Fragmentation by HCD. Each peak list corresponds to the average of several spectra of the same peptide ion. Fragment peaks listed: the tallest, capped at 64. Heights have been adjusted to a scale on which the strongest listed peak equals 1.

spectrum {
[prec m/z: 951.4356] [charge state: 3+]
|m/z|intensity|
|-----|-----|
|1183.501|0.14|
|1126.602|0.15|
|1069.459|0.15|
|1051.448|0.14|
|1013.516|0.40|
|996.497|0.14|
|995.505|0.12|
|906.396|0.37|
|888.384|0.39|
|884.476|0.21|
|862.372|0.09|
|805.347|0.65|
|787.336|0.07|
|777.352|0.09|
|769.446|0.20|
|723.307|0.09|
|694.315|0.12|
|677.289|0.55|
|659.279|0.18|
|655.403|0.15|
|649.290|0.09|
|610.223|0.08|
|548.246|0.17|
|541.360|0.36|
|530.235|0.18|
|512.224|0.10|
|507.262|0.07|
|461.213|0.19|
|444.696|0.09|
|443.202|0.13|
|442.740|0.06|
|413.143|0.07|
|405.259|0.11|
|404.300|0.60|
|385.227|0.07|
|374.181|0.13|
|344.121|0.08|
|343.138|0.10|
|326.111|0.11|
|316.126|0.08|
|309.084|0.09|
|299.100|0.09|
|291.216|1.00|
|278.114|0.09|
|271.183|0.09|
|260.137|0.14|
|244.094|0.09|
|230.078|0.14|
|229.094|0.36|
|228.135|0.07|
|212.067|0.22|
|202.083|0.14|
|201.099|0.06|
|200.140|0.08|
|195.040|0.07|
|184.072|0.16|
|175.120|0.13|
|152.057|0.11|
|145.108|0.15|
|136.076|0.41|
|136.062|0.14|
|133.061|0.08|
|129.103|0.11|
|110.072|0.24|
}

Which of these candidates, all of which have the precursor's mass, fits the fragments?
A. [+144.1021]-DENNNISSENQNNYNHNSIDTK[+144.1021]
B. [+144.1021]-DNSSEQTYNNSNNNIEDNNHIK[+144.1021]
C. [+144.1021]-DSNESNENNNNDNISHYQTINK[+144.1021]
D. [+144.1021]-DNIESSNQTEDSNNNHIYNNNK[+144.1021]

Select B ([+144.1021]-DNSSEQTYNNSNNNIEDNNHIK[+144.1021]). For the b and y ions, the match counts are 2 for A, 21 for B, 5 for C and 5 for D.

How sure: 0.99
Fragment assignments: 110.072 = immonium H, 136.076 = immonium Y, 145.108 = tag ion, 184.072 = int NS-H2O, 200.140 = int NI-CO, 201.099 = int NN-CO, 202.083 = int NS, 228.135 = int NI, 229.094 = int NN, 230.078 = int DN, 260.137 = b(1), 271.183 = y(3)++, 278.114 = int YN, 291.216 = y(1), 316.126 = int NNS, 343.138 = int NNN, 344.121 = int DNN, 374.181 = b(2), 385.227 = y(5)++, 404.300 = y(2), 442.740 = y(6)++, 443.202 = b(3)-H2O, 461.213 = b(3), 507.262 = y(7)++, 530.235 = b(4)-H2O, 541.360 = y(3), 548.246 = b(4), 649.290 = a(5), 655.403 = y(4), 659.279 = b(5)-H2O, 677.289 = b(5), 769.446 = y(5), 777.352 = a(6), 787.336 = b(6)-H2O, 805.347 = b(6), 884.476 = y(6), 888.384 = b(7)-H2O, 906.396 = b(7), 995.505 = y(7)-H2O, 996.497 = y(7)-NH3, 1013.516 = y(7), 1051.448 = b(8)-H2O, 1069.459 = b(8), 1126.602 = y(8), 1183.501 = b(9)